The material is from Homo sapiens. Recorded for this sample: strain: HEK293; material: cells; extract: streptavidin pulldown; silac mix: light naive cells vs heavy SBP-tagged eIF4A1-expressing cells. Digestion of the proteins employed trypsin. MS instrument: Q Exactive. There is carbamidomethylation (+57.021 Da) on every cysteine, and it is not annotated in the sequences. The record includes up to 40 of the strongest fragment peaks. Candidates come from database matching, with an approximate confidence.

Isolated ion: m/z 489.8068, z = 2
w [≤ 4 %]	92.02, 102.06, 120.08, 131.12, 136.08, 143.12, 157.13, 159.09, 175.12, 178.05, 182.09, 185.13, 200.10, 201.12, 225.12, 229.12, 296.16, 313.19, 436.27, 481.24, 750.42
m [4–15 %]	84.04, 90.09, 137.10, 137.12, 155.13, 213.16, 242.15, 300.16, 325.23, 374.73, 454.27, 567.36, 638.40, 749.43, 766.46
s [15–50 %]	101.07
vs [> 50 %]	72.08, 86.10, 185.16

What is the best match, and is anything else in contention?
VLQALEGLK(+8.01) (confidence 99%)

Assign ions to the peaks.
Imm-V 72.08
Imm-E-H2O 84.04
Imm-L/I 86.10
Imm-Q 101.07
Imm-E 102.06
y1-H2O 137.12
y1 155.13
int(AL-CO) 157.13
int(AL) 185.13
a2 185.16
int(QA) 200.10
b2 213.16
int(LQ) 242.15
int(LEG) 300.16
int(LQA) 313.19
y3 325.23
y7-H2O++ 374.73
y4-H2O 436.27
y4 454.27
y5 567.36
y6 638.40
y7-NH3 749.43
y7 766.46

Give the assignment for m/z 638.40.
Peak m/z 638.40 -> y6: the last 6 residues (ALEGLK), charge 1+.